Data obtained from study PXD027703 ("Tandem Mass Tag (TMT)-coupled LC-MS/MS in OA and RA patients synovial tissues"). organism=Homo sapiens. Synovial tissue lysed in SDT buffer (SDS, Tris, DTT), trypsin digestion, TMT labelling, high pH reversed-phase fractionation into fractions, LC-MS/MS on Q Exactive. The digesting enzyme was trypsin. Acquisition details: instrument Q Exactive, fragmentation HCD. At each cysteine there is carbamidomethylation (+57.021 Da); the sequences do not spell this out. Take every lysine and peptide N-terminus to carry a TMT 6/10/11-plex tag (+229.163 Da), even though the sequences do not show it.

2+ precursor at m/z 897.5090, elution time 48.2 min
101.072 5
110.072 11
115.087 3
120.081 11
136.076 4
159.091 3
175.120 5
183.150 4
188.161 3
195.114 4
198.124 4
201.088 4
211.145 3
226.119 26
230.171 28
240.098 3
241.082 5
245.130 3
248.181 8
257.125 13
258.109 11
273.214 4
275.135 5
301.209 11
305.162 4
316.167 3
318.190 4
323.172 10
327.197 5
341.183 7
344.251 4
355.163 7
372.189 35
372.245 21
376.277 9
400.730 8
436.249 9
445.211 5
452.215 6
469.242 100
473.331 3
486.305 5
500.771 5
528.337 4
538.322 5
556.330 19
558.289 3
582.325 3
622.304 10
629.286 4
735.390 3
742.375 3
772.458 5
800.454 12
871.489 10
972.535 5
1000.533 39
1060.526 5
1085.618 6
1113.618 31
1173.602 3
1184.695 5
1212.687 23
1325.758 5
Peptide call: AAPSPFAELVLPPQQ, 99%
Mods: only the fixed ones; Chemical formula: C81[13C]4H133N18[15N]O23; Error: +6.0 ppm; Explained intensity: 78%; Backbone bonds with an ion: 11 of 14; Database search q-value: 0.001; Protein match: Thymidine phosphorylase (TYMP, P19971); Location: 468-482; Organism: Homo sapiens; Residues the ladder does not order: P3-S4, P5-F6
Peak assignments:
m/z 469.242: y4
m/z 1000.533: b8
m/z 372.189: y3
m/z 1113.618: b9
m/z 230.171: whole tag
m/z 226.119: internal PQ
m/z 1212.687: b10
m/z 372.245: b2
m/z 556.330: b4
m/z 257.125: y2-H2O
m/z 800.454: b6
m/z 258.109: y2-NH3
m/z 120.081: imm. F
m/z 301.209: b1
m/z 323.172: internal PPQ
m/z 871.489: b7
m/z 355.163: y3-NH3
m/z 1085.618: a9
m/z 452.215: y4-NH3
m/z 275.135: y2
m/z 972.535: a8
m/z 1184.695: a10
m/z 445.211: internal PFAE
m/z 772.458: a6
m/z 101.072: imm. Q
m/z 538.322: b4-H2O
m/z 195.114: internal PP
m/z 344.251: a2
m/z 273.214: a1
m/z 201.088: internal AE
m/z 528.337: a4
m/z 183.150: internal LP-CO
m/z 198.124: internal PQ-CO
m/z 245.130: internal PF
m/z 316.167: internal PFA
m/z 211.145: internal LP
m/z 582.325: y5